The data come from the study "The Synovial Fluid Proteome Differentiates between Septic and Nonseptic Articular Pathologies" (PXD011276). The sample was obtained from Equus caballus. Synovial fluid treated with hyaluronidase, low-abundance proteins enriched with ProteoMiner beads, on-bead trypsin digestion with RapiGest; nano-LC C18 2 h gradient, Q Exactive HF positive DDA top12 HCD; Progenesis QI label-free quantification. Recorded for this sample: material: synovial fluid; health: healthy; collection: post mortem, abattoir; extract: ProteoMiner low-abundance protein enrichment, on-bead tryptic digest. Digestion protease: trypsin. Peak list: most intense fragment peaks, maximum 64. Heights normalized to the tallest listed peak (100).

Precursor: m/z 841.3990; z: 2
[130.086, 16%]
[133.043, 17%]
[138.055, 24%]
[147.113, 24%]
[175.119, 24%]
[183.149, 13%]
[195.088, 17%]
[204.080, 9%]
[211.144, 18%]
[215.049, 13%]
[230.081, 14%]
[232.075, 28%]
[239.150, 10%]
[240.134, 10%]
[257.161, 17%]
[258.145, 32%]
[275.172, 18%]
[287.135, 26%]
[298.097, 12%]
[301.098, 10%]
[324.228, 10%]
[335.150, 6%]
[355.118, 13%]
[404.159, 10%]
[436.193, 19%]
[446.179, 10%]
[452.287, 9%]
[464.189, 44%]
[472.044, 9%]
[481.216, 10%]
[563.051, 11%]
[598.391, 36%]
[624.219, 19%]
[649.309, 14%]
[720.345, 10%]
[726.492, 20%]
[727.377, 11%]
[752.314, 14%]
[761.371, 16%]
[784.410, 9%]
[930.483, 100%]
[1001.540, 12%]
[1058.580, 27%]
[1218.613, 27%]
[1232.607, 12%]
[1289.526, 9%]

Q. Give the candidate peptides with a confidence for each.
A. GPDGHC[Carbamidomethyl]KPLASQVC[Carbamidomethyl]R
Confidence in the match: 0.99

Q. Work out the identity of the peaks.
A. 930.483 [y8], 464.189 [b5], 1058.580 [y9], 1218.613 [y10], 287.135 [int. ASQ], 175.119 [y1], 436.193 [a5], 624.219 [b6], 133.043 [Imm-C(cam)], 752.314 [b7], 649.309 [y5], 355.118 [int. GHC[Carbamidomethyl]], 446.179 [b5-H2O], 720.345 [y6], 335.150 [y2]

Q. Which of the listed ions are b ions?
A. b5, b6 and b7.